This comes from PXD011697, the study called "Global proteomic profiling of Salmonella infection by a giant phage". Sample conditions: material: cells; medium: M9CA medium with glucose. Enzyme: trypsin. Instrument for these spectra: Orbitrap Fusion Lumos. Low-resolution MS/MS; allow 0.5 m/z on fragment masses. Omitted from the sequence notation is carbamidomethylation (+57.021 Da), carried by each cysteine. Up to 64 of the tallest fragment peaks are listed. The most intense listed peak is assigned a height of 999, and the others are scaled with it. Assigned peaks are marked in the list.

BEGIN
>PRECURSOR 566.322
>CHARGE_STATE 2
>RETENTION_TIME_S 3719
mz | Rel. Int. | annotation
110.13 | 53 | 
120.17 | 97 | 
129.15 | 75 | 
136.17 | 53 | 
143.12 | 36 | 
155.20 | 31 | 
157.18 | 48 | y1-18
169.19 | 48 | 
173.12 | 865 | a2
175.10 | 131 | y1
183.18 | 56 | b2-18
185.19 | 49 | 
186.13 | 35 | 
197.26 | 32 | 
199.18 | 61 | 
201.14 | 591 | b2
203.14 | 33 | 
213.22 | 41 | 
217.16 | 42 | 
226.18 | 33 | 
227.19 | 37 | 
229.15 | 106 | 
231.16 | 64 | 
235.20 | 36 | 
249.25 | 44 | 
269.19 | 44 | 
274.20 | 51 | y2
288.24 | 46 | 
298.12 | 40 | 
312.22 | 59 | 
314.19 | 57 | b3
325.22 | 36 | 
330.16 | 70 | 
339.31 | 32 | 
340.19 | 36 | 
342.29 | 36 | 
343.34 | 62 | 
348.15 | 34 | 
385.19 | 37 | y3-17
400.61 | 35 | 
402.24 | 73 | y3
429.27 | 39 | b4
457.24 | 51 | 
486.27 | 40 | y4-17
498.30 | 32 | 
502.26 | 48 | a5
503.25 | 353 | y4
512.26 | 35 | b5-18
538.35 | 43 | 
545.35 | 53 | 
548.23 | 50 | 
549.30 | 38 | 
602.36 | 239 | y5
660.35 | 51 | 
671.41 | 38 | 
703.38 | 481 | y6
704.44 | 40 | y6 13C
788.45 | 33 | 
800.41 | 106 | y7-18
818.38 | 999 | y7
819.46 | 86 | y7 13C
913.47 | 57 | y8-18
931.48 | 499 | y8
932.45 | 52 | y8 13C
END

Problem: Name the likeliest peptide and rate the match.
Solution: {"SLIDTVTQVR": "99%"}

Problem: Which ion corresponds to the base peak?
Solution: That peak, m/z 818.38, is y7: the last 7 residues (DTVTQVR), charge 1+.